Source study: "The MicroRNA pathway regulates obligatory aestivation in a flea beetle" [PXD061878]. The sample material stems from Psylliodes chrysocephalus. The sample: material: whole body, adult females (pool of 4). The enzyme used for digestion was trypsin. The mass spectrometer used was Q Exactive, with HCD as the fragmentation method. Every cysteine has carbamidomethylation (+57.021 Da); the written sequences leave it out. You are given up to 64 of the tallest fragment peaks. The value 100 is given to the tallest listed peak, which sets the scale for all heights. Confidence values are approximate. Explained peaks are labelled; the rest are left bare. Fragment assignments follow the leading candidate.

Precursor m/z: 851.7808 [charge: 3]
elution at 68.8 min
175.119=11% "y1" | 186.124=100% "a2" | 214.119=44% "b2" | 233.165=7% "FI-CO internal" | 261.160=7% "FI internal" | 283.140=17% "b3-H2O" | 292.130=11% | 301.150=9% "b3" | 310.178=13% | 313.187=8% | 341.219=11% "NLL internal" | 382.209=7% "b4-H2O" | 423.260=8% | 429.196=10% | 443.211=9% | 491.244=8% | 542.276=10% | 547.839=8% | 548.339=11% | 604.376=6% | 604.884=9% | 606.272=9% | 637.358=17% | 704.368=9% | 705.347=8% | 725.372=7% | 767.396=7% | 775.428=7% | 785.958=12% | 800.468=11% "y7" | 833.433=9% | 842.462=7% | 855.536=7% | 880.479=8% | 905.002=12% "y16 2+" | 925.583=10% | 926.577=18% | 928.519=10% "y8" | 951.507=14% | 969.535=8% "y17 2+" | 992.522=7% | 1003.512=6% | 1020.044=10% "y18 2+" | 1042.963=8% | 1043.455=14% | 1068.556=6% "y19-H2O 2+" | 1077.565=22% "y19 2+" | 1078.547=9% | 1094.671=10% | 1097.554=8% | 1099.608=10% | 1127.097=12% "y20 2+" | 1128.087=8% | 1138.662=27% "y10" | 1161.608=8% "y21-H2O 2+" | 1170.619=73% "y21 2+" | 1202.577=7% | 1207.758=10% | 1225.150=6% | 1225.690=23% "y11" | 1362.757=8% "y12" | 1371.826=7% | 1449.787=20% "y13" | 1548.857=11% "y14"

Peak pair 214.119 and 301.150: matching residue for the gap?
The difference is 87.031, which corresponds to serine (S), residue mass 87.032.

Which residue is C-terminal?
R = arginine.

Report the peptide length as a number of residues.
Peptide length = 23 residues.

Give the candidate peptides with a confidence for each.
NVSVDTEFIVSHSPIQGEVNLLR
Match confidence: 0.99

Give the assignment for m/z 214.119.
Assignment for m/z 214.119: b2, i.e. the first 2 residues (NV), charge 1+.

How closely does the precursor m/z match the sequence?
-1.1 ppm, based on a calculated m/z of 851.7818.